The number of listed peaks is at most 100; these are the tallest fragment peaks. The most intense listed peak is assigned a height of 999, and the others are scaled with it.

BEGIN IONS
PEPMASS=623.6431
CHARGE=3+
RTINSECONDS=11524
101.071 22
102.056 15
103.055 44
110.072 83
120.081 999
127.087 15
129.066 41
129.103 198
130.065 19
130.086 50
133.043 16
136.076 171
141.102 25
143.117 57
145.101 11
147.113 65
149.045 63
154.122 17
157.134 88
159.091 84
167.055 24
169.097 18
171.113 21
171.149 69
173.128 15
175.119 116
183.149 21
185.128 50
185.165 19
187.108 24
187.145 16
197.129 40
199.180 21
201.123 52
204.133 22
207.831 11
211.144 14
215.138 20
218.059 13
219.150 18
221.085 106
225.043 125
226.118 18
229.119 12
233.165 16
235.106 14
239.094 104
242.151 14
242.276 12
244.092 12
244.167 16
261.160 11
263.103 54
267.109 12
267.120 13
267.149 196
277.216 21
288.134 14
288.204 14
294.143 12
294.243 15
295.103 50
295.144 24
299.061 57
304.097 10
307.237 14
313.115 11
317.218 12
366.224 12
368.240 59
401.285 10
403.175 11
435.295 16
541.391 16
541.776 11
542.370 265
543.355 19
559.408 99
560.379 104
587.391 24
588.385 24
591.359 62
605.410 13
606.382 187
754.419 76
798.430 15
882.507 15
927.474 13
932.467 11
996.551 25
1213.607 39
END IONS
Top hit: FFFDVGC[+57.0215]NKYGVFLR, probability 99%
PTMs: carbamidomethylation on C7 | Molecular formula: C90H125N21O21S | Calculated mass: 1867.9080 Da | Intensity explained: 37% | Organism: Homo sapiens | Observed mass: 1867.907 Da | Residues the ladder does not order: F3-V5, G6-C7, G11-F13
Labelled peaks: 175.12: y1; 288.20: y2; 591.36: y5; 754.42: y6; 882.51: y7; 996.55: y8; 1213.61: y10; 295.14: b2; 267.15: a2; 403.18: internal C[+57.0215]NK; 120.08: imm F; 133.04: imm C(cam); 136.08: imm Y

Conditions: organism=Homo sapiens. Experimental condition: strain: HUVEC (primary human umbilical vein endothelial cells); material: endothelial cells; extract: cytoplasmic protein fraction; treatment: untreated control; method: Q Exactive, data-dependent acquisition, label-free. The protease here was trypsin. Precursors were fragmented using HCD.